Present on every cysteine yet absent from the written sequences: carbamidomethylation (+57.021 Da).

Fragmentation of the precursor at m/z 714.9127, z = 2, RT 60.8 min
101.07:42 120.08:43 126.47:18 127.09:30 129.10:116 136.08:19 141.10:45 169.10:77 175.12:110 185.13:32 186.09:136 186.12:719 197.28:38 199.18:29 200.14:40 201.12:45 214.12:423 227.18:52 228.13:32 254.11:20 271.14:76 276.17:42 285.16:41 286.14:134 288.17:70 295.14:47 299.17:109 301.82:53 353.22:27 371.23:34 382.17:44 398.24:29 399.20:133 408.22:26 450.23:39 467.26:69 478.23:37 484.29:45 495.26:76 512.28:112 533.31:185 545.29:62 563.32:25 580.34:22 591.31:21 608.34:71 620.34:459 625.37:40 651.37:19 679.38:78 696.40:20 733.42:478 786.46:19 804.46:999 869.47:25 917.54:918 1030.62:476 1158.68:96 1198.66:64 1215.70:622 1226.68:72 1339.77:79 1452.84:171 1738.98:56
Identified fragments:
175.12	y1 +R
276.17	y2 +T
533.31	y5 +GTV
620.34	y6 +S
733.42	y7 +I
804.46	y8 +A
917.54	y9 +L
1030.62	y10 +L
1158.68	y11 +Q
1215.70	y12 +G
214.12	b2 +NV
271.14	b3 +G
399.20	b4 +Q
512.28	b5 +L
625.37	b6 +L
696.40	b7 +A
786.46	y8-H2O
254.11	b3-NH3
382.17	b4-NH3
495.26	b5-NH3
608.34	b6-NH3
679.38	b7-NH3
186.12	a2
484.29	a5
185.13	internal-LA
186.09	internal-GQ
199.18	internal-LL-CO
201.12	internal-IS
227.18	internal-LL
285.16	internal-VGQ
299.17	internal-GQL
398.24	internal-VGQL
101.07	Q immonium
Match: NVGQLLAISGTVTR
Probability correct: 99%
Runners-up: nothing close
Mods: none | Calculated monoisotopic mass: 1427.8096 Da | Error: +0.9 ppm | Matched intensity: 81% | Observed mass: 1427.811 Da

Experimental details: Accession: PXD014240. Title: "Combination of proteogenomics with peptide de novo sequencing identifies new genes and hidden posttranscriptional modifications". Sample source (organism): Sordaria macrospora. The sample: strain: R19027 (wild type); genotype: wild type; genome: PRJNA391581; material: mycelium; time: 7 days; medium: BMM liquid medium; method: trypsin digestion, pH 8. Digested with trypsin.